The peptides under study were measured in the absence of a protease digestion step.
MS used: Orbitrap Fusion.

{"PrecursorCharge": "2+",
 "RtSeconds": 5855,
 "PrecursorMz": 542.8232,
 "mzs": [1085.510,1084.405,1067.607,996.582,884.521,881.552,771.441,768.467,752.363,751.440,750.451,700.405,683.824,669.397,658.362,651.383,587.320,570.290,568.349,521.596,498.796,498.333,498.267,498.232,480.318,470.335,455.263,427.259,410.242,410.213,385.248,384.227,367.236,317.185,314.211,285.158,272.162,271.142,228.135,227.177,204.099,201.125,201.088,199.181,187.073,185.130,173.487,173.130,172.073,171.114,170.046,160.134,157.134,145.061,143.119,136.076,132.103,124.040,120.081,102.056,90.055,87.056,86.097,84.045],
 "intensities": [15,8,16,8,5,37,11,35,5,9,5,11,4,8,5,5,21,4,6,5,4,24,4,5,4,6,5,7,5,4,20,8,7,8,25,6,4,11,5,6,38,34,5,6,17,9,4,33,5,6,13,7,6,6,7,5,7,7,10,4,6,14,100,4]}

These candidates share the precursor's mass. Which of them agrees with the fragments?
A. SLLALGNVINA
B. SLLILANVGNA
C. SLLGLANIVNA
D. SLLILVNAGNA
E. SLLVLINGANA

A, namely SLLALGNVINA. Match counts for b and y ions: 14 for A, 8 for B, 8 for C, 8 for D and 7 for E.

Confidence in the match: near certain
Fragment annotation:
* 90.06 = y1
* 204.10 = y2
* 317.19 = y3
* 587.32 = y6
* 700.41 = y7
* 771.44 = y8
* 884.52 = y9
* 201.13 = b2
* 314.21 = b3
* 385.25 = b4
* 498.33 = b5
* 669.40 = b7
* 768.47 = b8
* 881.55 = b9
* 187.07 = y2-NH3
* 570.29 = y6-NH3
* 367.24 = b4-H2O
* 480.32 = b5-H2O
* 651.38 = b7-H2O
* 750.45 = b8-H2O
* 751.44 = b8-NH3
* 173.13 = a2
* 470.34 = a5
* 143.12 = internal LG-CO
* 157.13 = internal LA-CO
* 171.11 = internal LG
* 172.07 = internal GN
* 185.13 = internal LA
* 199.18 = internal LL-CO
* 227.18 = internal LL
* 228.14 = internal IN
* 271.14 = internal GNV
* 285.16 = internal LGN
* 384.23 = internal LGNV
* 86.10 = L/I immonium
* 87.06 = N immonium